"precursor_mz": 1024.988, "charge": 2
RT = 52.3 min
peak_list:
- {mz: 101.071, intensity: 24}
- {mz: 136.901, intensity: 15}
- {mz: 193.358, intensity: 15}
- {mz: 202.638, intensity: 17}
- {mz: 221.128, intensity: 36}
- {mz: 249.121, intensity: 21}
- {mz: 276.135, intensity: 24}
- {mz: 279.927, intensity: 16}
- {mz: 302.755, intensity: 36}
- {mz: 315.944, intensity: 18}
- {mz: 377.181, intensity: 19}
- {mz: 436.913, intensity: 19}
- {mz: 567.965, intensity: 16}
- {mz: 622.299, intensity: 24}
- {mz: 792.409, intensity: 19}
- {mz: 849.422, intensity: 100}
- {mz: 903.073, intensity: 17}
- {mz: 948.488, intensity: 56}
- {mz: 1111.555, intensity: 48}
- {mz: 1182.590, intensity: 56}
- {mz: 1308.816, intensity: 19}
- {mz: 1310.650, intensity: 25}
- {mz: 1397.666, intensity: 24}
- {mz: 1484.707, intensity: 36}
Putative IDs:
  TFQSTSSGAAYVGGIC(cam)SLSR 99%
Matched intensity: 73%; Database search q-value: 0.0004; Neutral mass: 2047.961 Da; Order taken from the database: T1-F2, S4-T5, G8-A9, G14-I15, C16-R20
Peak labels:
622.299  y5
792.409  y7
849.422  y8
948.488  y9
1111.555  y10
1182.590  y11
1310.650  y13
1397.666  y14
1484.707  y15
249.121  b2
377.181  b3
221.128  a2
276.135  int FQ
101.071  immonium Q

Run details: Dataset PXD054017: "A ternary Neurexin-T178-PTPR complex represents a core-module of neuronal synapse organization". Organisms in this study: Mus musculus and Rattus norvegicus. Proteins were digested with trypsin.